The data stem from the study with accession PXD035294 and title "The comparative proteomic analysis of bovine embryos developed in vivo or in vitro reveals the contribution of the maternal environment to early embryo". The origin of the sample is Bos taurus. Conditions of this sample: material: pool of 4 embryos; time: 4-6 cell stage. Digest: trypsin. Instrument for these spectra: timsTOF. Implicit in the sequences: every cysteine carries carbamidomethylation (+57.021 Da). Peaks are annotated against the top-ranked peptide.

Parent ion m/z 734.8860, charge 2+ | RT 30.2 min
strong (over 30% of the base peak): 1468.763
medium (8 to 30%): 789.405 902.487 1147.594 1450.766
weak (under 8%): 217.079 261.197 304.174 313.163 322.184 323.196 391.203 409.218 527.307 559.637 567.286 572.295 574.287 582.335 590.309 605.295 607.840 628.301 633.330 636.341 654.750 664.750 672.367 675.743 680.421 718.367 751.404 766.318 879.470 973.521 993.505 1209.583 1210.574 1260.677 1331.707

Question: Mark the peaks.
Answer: 590.309 is y5 | 718.367 is y6 | 789.405 is y7 | 902.487 is y8 | 973.521 is y9 | 1147.594 is y11 | 574.287 is y11²⁺ | 1260.677 is y12 | 1331.707 is y13 | 322.184 is b3 | 409.218 is b4 | 567.286 is b6 | 751.404 is b8 | 879.470 is b9 | 993.505 is b10 | 1209.583 is b12 | 605.295 is b12²⁺ | 572.295 is y5-H2O | 304.174 is b3-H2O | 391.203 is b4-H2O | 1468.763 is precursor

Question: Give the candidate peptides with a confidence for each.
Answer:
1. HALSSALAQNTDLK - 99%